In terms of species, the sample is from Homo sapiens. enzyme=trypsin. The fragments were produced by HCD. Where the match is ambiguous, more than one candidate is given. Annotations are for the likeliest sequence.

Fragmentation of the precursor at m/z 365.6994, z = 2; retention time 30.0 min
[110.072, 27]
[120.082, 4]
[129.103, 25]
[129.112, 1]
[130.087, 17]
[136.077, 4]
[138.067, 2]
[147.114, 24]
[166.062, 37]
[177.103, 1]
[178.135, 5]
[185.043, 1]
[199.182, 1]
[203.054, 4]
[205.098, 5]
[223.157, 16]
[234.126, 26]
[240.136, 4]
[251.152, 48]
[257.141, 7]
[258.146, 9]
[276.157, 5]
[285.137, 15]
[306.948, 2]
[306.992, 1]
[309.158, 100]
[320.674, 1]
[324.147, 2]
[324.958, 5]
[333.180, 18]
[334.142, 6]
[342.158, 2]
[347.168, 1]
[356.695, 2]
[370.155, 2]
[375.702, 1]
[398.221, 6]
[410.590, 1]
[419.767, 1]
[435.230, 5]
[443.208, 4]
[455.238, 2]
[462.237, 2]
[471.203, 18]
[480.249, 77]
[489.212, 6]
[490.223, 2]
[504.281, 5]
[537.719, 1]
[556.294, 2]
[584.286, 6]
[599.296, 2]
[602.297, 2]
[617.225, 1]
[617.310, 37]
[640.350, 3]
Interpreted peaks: 147.114 -> y1+ | 276.157 -> y2+ | 333.180 -> y3+ | 480.249 -> y4+ | 617.310 -> y5+ | 309.158 -> y5++ | 251.152 -> b2+ | 398.221 -> b3+ | 584.286 -> b5+ | 129.103 -> y1-H2O+ | 130.087 -> y1-NH3+ | 258.146 -> y2-H2O+ | 462.237 -> y4-H2O+ | 599.296 -> y5-H2O+ | 223.157 -> a2+ | 556.294 -> a5+ | 356.695 -> prec-H2O++ | 177.103 -> int FG-CO | 205.098 -> int FG | 257.141 -> int HF-CO | 285.137 -> int HF | 334.142 -> int FGE | 342.158 -> int HFG | 471.203 -> int HFGE | 110.072 -> imm(H) | 120.082 -> imm(F)
Rank 1: IHFGEK (prob. 80%) or LHFGEK (prob. 15%)
Leucine and isoleucine cannot be told apart here.